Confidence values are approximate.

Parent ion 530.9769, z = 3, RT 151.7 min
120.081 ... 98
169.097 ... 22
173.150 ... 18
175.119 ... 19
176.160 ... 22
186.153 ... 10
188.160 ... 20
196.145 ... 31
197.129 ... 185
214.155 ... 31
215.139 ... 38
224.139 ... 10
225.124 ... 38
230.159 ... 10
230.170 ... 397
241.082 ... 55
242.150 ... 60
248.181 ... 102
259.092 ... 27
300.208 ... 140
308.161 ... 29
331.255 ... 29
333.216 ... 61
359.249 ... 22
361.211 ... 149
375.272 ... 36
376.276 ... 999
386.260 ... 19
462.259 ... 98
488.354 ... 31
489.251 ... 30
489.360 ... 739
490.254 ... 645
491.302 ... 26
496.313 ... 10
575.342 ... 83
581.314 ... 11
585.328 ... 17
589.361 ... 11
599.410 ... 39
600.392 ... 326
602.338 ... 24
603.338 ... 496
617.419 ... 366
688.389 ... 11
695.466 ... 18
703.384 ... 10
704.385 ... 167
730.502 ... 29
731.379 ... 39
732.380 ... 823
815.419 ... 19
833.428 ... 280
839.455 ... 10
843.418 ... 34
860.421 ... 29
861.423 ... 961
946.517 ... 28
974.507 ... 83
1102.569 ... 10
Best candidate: (tmt)-MELQ(deam)EIQLK(tmt) [65%]; else (tmt)-MEIQ(deam)EIQLK(tmt) [30%]
Observed mass: 1589.909 Da
Assigned peaks (top candidate): 376.28 = y1, 861.42 = b5, 732.38 = b4, 489.36 = y2, 490.25 = b2, 603.34 = b3, 230.17 = intact tag, 617.42 = y3, 600.39 = y3-NH3, 833.43 = a5, 704.39 = a4, 361.21 = b1, 462.26 = a2, 575.34 = a3, 974.51 = b6, 333.22 = a1, 242.15 = int IQ, 241.08 = int Q(deam)E-H2O, 599.41 = y3-H2O, 843.42 = b5-H2O, 214.16 = int IQ-CO, 730.50 = y4, 946.52 = a6, 259.09 = int Q(deam)E, 359.25 = y1-NH3, 585.33 = b3-H2O, 1102.57 = b7

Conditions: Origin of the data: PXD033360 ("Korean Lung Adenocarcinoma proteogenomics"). The biological material was derived from Homo sapiens. The proteins had been digested by trypsin. Which instrument and fragmentation? Q Exactive and HCD.